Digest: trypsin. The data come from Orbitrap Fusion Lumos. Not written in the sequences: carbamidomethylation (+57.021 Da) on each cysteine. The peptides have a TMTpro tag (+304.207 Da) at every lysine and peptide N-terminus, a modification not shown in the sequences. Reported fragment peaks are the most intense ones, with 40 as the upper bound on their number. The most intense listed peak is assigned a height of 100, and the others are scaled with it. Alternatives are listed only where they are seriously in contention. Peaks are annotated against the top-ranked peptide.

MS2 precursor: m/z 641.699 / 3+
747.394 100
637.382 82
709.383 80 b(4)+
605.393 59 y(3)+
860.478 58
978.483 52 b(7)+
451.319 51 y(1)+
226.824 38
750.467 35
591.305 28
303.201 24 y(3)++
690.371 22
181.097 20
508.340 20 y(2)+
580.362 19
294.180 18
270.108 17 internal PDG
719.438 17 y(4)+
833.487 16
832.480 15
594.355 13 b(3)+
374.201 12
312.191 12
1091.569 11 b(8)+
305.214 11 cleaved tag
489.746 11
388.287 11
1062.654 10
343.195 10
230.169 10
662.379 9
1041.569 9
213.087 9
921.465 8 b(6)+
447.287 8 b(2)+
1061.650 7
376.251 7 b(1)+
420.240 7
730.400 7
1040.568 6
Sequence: AAFDPDGLLNPGK - 0.99
Chemical formula: C75[13C]14H141N17[15N]4O25; Calculated mass: 1922.0759 Da; Explained intensity: 39%; Bonds covered: 11 of 12; Precursor neutral mass: 1922.075 Da
Probably mixed in: DNGVGIPTILGEK, 3+, precursor 641.05. Ions: y(2)+ 580.362, b(3)+ 591.305, y(3)+ 637.382, b(4)+ 690.371, b(5)+ 747.394, y(4)+ 750.467, b(6)+ 860.478, y(7)+ 1061.650